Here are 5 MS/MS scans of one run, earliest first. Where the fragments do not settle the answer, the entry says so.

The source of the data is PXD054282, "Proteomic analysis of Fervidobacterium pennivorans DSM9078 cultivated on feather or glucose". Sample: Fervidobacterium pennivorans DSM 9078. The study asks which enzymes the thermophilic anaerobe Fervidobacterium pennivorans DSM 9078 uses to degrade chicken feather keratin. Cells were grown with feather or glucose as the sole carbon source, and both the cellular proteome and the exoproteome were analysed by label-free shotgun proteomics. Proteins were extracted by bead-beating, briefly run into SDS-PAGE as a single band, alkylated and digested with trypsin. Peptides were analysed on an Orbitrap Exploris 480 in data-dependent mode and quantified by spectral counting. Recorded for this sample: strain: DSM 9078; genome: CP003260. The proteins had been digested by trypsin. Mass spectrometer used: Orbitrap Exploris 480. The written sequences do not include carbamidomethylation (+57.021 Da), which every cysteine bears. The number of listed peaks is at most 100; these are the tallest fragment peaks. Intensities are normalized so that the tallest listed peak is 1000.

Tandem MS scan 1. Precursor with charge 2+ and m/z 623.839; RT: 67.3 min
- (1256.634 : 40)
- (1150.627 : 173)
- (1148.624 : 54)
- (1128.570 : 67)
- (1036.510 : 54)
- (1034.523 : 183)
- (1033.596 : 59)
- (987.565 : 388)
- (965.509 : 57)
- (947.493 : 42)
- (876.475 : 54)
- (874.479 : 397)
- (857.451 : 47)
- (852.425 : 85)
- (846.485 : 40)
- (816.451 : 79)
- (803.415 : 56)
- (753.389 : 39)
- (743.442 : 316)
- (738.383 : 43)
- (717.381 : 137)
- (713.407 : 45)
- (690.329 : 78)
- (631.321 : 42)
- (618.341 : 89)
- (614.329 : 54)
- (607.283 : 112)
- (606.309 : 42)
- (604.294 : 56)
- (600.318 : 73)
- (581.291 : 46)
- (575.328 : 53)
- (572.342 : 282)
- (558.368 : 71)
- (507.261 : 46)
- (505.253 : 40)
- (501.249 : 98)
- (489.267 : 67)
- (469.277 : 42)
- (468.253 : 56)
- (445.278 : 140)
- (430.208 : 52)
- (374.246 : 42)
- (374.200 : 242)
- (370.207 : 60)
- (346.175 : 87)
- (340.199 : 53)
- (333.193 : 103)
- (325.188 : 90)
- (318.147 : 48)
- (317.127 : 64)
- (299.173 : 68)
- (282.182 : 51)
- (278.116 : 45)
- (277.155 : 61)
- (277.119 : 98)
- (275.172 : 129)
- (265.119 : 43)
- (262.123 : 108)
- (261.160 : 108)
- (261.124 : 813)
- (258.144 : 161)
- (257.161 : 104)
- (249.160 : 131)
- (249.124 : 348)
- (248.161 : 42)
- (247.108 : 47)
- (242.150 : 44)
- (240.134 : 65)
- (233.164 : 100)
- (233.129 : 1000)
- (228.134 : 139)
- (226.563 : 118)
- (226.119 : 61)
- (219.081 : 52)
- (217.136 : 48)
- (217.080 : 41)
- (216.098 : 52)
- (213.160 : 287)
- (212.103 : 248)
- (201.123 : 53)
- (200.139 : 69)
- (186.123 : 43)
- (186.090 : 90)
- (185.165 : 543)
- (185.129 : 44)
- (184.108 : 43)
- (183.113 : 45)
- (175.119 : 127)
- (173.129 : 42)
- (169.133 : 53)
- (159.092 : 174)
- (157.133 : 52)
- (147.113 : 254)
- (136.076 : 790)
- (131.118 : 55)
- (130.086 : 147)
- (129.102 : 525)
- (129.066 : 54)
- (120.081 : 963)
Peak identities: y(1)-H2O (129.10), y(1)-NH3 (130.09), y(1) (147.11), a(2) (185.17), b(2) (213.16), y(2)-H2O (257.16), y(2)-NH3 (258.14), y(2) (275.17), b(3)-H2O (282.18), y(4) (489.27), y(5) (604.29), y(6) (717.38), y(7) (816.45), y(8) (947.49), y(9) (1034.52)
Peptide matches:
1. VLSMVLDVDQK [0.40]
2. VLSMVLDVQDK [0.35]
3. none of these [0.25]
The peaks leave doubt about the order of one residue pair.

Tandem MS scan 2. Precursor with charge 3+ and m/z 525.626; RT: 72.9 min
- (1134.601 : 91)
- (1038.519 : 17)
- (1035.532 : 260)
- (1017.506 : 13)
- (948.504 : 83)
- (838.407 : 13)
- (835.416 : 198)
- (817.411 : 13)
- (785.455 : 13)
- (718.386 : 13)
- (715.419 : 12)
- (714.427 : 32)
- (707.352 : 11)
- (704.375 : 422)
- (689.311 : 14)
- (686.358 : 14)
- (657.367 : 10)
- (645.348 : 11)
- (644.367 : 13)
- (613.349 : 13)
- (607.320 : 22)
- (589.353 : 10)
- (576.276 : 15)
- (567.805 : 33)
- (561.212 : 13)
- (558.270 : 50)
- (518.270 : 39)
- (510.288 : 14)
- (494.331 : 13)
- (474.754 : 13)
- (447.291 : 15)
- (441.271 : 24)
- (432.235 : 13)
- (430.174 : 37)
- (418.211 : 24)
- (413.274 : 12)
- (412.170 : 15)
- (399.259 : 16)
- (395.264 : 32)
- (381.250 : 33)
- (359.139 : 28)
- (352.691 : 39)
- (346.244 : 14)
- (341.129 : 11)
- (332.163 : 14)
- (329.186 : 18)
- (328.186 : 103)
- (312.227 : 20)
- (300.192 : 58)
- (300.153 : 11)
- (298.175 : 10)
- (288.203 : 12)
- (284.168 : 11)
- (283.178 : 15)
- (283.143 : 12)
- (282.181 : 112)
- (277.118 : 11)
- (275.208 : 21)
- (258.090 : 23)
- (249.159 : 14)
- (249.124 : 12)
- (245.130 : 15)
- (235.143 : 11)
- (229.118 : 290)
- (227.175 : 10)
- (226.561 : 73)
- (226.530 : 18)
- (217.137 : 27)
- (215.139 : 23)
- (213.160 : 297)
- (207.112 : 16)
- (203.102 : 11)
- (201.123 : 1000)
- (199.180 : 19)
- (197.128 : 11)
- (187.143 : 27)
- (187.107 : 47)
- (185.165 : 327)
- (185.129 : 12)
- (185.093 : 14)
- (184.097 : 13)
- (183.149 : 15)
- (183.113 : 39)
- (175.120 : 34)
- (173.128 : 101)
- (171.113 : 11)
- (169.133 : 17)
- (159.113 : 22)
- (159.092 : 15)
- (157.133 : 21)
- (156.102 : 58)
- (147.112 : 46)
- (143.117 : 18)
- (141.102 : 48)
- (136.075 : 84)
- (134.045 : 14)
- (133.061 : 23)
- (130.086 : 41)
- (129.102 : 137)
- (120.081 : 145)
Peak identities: y(1)-H2O (129.10), y(1)-NH3 (130.09), y(1) (147.11), int VS-CO (159.11), int IV-CO (185.17), int VS (187.11), a(2) (201.12), int IV (213.16), int IM-CO (217.14), b(2) (229.12), int IM (245.13), int PC (258.09), y(2) (275.21), a(3) (300.19), int VLV (312.23), b(3) (328.19), int SIM (332.16), int PCT-H2O (341.13), y(3) (346.24), y(6)++ (352.69), int PCT (359.14), int VLVS (399.26), a(4) (413.27), y(7)++ (418.21), int PCTA (430.17), b(4) (441.27), y(4) (447.29), y(8)++ (474.75), y(9)++ (518.27), int PCTAK (558.27), y(10)++ (567.81), y(5) (607.32), y(6)-H2O (686.36), y(6) (704.38), y(7)-H2O (817.41), y(7) (835.42), y(8) (948.50), y(9) (1035.53), y(10) (1134.60)
Peptide matches:
1. DIVLVSIMPCTAKK [0.99]
Mods: only the fixed ones; Intensity explained: 73%; Backbone bonds with an ion: 12 of 13; Protein's organism: Fervidobacterium pennivorans

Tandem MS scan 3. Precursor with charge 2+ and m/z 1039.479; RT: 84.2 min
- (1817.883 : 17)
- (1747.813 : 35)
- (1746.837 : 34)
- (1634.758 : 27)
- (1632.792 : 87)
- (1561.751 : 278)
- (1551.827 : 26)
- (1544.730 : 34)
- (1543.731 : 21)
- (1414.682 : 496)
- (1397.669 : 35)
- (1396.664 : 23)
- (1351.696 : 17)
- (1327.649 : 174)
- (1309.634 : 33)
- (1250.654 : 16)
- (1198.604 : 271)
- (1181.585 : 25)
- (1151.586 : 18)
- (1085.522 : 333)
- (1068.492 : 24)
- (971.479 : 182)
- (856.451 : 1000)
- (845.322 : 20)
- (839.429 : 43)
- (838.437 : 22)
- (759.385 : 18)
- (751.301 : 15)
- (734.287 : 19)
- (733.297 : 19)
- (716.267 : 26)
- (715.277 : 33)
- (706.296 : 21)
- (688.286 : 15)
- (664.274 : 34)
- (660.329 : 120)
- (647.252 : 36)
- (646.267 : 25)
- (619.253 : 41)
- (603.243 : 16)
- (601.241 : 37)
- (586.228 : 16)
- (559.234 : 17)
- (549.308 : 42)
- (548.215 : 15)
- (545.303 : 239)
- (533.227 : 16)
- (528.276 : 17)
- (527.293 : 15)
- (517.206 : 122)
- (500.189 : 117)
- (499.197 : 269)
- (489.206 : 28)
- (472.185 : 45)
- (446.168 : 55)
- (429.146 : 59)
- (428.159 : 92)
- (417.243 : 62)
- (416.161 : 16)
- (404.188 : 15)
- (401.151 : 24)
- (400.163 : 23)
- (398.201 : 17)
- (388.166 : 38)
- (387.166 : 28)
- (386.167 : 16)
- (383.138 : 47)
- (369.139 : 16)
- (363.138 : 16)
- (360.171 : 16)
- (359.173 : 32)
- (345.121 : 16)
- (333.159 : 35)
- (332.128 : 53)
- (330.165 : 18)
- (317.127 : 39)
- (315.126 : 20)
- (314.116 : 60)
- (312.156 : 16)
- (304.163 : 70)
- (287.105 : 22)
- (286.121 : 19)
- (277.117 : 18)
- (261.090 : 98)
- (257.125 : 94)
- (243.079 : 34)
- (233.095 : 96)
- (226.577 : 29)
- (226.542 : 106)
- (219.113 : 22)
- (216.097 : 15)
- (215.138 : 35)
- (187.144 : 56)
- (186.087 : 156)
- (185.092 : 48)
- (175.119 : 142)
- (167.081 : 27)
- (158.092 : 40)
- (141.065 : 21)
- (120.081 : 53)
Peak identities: Imm-F (120.08), y(1)-NH3 (158.09), y(1) (175.12), int AN (186.09), int AF (219.11), a(2) (233.10), b(2)-H2O (243.08), int ANA (257.13), b(2) (261.09), y(2) (304.16), int DPV (312.16), b(3)-H2O (314.12), int MAN (317.13), int SEL (330.17), b(3) (332.13), int MANA (388.17), y(3) (417.24), b(4)-H2O (428.16), b(4)-NH3 (429.15), b(4) (446.17), b(5)-H2O (499.20), b(5) (517.21), y(4)-H2O (527.29), y(4)-NH3 (528.28), y(4) (545.30), b(6)-H2O (646.27), b(6)-NH3 (647.25), y(5) (660.33), b(6) (664.27), b(7)-H2O (733.30), b(7)-NH3 (734.29), b(7) (751.30), y(7)-H2O (838.44), y(7)-NH3 (839.43), y(7) (856.45), y(8) (971.48), y(9)-NH3 (1068.49), y(9) (1085.52), y(10)-NH3 (1181.59), y(10) (1198.60), y(11)-H2O (1309.63), y(11) (1327.65), y(12)-H2O (1396.66), y(12)-NH3 (1397.67), y(12) (1414.68), y(13)-H2O (1543.73), y(13)-NH3 (1544.73), y(13) (1561.75), y(14) (1632.79), y(15) (1746.84), y(16) (1817.88)
Peptide matches:
1. EMANAFSELNDPVDQLER [0.99]
Mods: none; Intensity explained: 79%; Backbone bonds with an ion: 15 of 17; Protein's organism: Fervidobacterium pennivorans

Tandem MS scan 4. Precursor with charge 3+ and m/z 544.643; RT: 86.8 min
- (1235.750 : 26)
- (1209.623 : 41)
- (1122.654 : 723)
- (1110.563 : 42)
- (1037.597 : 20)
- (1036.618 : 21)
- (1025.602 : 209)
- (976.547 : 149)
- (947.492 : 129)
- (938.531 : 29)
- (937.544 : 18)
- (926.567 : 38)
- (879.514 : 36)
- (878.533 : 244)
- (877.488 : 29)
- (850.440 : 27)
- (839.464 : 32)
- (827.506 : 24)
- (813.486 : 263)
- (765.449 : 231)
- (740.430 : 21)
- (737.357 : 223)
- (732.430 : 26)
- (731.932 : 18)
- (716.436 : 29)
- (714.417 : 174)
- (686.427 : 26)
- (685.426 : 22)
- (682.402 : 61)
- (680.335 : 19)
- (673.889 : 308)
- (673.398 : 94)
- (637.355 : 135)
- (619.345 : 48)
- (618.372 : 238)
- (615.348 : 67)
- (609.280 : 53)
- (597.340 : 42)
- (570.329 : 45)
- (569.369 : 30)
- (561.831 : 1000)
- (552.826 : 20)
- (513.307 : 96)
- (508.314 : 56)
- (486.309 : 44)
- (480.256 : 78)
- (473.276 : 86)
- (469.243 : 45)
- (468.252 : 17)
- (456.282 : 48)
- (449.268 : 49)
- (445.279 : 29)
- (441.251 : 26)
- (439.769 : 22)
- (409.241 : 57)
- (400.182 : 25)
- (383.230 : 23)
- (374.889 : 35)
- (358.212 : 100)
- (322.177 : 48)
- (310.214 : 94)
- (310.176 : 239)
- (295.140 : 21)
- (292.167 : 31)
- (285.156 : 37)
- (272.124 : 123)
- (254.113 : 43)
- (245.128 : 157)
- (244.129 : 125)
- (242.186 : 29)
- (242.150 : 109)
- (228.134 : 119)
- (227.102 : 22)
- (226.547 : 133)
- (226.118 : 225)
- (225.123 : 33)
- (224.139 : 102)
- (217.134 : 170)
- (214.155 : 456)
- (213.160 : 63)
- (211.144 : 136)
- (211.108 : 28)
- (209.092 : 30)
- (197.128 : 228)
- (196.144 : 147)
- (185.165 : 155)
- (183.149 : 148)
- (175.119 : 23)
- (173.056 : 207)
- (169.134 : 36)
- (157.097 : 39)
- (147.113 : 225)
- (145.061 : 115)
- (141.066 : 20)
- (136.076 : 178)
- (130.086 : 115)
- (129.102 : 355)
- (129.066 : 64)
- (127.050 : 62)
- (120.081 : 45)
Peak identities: Imm-F (120.08), Imm-Y (136.08), y(1) (175.12), a(2) (185.17), b(2) (213.16), b(3) (310.21), y(4) (480.26), y(6) (680.34), b(6) (685.43), y(7) (737.36), y(8) (850.44), y(9) (947.49), y(10) (1110.56), y(11) (1209.62)
Peptide matches:
1. IVPIVYPIGAEASFR [0.90]
Mods: none; Intensity explained: 11%; Backbone bonds with an ion: 10 of 14; Protein's organism: Fervidobacterium pennivorans
Probable co-eluting peptide: DGVQLPFLKEVVYK, 3+, precursor 545.64. Ions: y(1) (147.11), b(2) (173.06), b(3) (272.12), y(2) (310.18), b(4) (400.18), y(3) (409.24), y(4) (508.31), y(5) (637.36), y(6) (765.45), y(7) (878.53), y(8) (1025.60), y(9) (1122.65)

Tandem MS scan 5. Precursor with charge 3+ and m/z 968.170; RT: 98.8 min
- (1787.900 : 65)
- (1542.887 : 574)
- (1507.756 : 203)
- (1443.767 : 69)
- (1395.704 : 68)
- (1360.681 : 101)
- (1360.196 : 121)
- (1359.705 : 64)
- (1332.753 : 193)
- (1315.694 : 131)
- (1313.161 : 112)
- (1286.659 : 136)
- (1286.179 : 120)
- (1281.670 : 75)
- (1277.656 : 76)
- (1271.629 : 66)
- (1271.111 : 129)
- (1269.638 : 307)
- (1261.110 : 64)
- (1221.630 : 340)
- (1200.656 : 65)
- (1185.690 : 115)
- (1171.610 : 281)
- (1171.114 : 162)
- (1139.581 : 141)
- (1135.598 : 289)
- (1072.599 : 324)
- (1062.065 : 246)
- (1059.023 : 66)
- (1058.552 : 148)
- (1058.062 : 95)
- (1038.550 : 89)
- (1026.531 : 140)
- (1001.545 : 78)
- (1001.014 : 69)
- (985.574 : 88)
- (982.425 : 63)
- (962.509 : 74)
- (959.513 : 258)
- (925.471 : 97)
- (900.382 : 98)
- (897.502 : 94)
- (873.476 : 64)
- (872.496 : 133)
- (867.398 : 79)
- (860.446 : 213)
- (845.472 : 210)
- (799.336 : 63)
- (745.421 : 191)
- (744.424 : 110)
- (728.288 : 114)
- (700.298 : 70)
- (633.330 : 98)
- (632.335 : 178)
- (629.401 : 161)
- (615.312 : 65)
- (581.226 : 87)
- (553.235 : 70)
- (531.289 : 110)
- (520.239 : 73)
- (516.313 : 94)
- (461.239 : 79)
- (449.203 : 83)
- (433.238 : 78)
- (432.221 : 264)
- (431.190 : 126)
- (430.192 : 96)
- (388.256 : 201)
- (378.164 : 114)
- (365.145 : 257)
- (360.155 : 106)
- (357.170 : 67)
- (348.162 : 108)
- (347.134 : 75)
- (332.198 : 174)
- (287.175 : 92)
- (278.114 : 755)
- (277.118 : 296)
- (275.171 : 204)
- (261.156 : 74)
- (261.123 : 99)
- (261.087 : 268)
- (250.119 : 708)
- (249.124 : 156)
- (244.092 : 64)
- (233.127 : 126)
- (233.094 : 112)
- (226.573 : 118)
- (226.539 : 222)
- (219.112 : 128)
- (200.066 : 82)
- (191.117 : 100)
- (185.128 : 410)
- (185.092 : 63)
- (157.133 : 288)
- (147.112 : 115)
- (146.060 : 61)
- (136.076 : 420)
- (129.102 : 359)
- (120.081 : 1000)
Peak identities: Imm-F (120.08), y(1)-H2O (129.10), y(1) (147.11), a(2) (157.13), b(2) (185.13), int EGG (244.09), y(3) (275.17), b(3) (332.20), int FET-H2O (360.16), int FET (378.16), y(4) (388.26), int AFET (449.20), b(4) (461.24), y(5) (516.31), b(6)-H2O (615.31), y(6) (629.40), b(6) (633.33), y(7) (744.42), y(8) (872.50), y(17)++ (897.50), precursor-NH3+++ (962.51), y(9) (985.57), y(19)++ (1026.53), y(20)++ (1062.07), y(10) (1072.60), y(21)++ (1135.60), y(22)++ (1171.11), y(22)++ isotope (1171.61), y(11) (1185.69), y(23)++ (1221.63), y(24)-NH3++ (1277.66), y(24)++ (1286.18), y(12) (1332.75), y(25)++ (1359.71), y(25)++ isotope (1360.20), y(14) (1542.89)
Peptide matches:
1. LAFETAFAEEGGHPIFLSIQDIQLGAK [0.99]
Mods: none; Intensity explained: 44%; Backbone bonds with an ion: 20 of 26; Protein's organism: Fervidobacterium pennivorans